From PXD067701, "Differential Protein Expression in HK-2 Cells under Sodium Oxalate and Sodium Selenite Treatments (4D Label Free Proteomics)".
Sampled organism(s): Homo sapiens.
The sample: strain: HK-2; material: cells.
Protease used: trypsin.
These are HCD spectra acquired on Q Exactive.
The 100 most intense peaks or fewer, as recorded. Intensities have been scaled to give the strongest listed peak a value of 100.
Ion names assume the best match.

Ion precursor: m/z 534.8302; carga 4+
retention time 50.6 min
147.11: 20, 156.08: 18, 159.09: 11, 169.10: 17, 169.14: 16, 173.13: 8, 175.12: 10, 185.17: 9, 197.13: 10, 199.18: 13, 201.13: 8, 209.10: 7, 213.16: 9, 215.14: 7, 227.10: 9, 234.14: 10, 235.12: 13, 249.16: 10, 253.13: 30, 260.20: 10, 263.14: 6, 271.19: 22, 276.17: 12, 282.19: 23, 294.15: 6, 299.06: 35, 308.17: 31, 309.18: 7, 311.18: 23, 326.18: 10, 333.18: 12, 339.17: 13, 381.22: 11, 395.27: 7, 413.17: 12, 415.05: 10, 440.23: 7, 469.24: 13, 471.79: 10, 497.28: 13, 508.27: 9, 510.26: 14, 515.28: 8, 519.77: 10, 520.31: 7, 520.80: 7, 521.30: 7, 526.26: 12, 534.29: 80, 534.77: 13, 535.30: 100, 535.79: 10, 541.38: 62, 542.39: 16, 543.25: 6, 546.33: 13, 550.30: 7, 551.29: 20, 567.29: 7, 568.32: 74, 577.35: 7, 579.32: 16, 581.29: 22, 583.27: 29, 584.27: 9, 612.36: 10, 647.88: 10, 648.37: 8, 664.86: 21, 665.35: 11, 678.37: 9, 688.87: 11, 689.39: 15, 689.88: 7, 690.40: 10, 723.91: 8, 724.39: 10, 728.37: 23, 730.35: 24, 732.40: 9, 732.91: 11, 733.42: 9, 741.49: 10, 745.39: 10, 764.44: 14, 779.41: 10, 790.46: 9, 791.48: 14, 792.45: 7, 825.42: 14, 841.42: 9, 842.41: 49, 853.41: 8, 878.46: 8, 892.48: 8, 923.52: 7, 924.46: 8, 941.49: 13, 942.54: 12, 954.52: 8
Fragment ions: 147.11 y1, 260.20 y2, 271.19 y5^2+, 308.17 b3, 309.18 b3 iso1, 471.79 b8^2+, 520.31 b9^2+, 541.38 y5, 612.36 b11^2+, 647.88 b12^2+, 648.37 b12^2+ iso1, 689.39 b13-18^2+, 689.88 b13-17^2+, 732.91 b14-18^2+, 741.49 y7
Top candidate: VAHPIRPK[Carbamyl]PPSATSIPAILK, 35%